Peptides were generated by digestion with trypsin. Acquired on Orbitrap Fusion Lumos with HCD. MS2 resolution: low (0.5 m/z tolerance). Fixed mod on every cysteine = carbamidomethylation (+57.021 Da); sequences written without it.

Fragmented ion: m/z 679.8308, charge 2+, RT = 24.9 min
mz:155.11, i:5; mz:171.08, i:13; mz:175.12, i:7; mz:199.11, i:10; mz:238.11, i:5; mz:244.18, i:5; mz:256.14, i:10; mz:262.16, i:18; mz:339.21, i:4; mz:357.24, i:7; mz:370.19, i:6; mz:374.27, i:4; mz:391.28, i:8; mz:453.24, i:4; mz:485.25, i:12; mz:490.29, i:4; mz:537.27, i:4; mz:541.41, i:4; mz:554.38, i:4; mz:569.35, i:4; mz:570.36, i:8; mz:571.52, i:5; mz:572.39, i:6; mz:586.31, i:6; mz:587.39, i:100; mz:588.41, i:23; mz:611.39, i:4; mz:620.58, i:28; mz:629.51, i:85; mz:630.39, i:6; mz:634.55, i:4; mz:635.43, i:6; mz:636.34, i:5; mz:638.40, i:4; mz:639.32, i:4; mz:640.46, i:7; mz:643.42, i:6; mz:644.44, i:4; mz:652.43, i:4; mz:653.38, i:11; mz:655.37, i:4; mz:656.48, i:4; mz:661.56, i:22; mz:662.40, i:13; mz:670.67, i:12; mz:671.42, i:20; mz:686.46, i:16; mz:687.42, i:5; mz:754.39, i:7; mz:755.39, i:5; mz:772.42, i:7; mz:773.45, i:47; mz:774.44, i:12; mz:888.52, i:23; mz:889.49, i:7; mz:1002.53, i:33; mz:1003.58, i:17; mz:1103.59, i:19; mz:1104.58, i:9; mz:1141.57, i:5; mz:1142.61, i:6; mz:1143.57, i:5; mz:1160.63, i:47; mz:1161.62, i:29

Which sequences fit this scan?
- TPGTNDSVPVESR (99%)

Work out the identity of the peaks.
- y1, 175.12
- y2, 262.16
- y3, 391.28
- y4, 490.29
- y5, 587.39
- y6, 686.46
- y7, 773.45
- y8, 888.52
- y9, 1002.53
- y10, 1103.59
- y11, 1160.63
- y12 2+, 629.51
- b2, 199.11
- b3, 256.14
- b4, 357.24
- b6, 586.31
- b8, 772.42
- y2-H2O, 244.18
- y3-NH3, 374.27
- y5-NH3, 570.36
- y11-H2O, 1142.61
- y12-H2O 2+, 620.58
- b3-H2O, 238.11
- b4-H2O, 339.21
- b5-H2O, 453.24
- b7-H2O, 655.37
- b8-H2O, 754.39
- a2, 171.08
- parent-H2O 2+, 670.67
- y5 M+1, 588.41
- y6 M+1, 687.42
- y7 M+1, 774.44
- y8 M+1, 889.49
- y9 M+1, 1003.58
- y10 M+1, 1104.58
- y11 M+1, 1161.62

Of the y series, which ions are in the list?
y1, y2, y3, y4, y5, y6, y7, y8, y9, y10, y11 and y12.

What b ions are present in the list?
b2, b3, b4, b6 and b8.

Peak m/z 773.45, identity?
The signal at m/z 773.45 corresponds to y7, namely the last 7 residues (SVPVESR), charge 1+.

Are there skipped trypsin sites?
No.